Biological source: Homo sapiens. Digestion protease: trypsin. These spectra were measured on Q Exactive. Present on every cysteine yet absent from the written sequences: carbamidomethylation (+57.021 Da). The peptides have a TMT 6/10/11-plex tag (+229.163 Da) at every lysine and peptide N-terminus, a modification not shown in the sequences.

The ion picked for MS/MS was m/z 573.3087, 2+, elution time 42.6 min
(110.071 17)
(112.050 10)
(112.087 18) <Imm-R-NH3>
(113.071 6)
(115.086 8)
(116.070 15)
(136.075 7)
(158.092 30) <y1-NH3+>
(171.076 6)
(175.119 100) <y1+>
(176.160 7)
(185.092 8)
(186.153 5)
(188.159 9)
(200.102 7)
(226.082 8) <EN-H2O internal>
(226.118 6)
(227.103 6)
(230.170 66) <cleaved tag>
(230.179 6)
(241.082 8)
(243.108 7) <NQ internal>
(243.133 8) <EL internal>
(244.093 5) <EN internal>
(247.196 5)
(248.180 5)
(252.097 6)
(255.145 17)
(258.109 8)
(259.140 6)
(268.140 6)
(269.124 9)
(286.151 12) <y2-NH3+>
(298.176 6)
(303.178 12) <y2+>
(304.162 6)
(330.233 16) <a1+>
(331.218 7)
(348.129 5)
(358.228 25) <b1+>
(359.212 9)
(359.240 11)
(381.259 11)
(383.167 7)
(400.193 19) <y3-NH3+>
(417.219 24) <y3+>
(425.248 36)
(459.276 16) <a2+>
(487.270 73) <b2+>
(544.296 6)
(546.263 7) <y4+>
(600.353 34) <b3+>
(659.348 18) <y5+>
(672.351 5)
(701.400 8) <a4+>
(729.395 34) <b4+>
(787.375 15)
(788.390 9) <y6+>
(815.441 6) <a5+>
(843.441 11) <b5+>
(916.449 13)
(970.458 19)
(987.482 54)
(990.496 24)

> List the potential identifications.
  QELENQR (99%)

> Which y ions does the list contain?
y1, y2, y3, y4, y5 and y6.

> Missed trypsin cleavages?
Missed cleavages: none.

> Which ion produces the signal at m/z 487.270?
It is b2+ at m/z 487.270: the first 2 residues (QE), charge 1+.

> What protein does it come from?
Switch-associated protein 70 (SWAP70, Q9UH65), residues 483 to 489.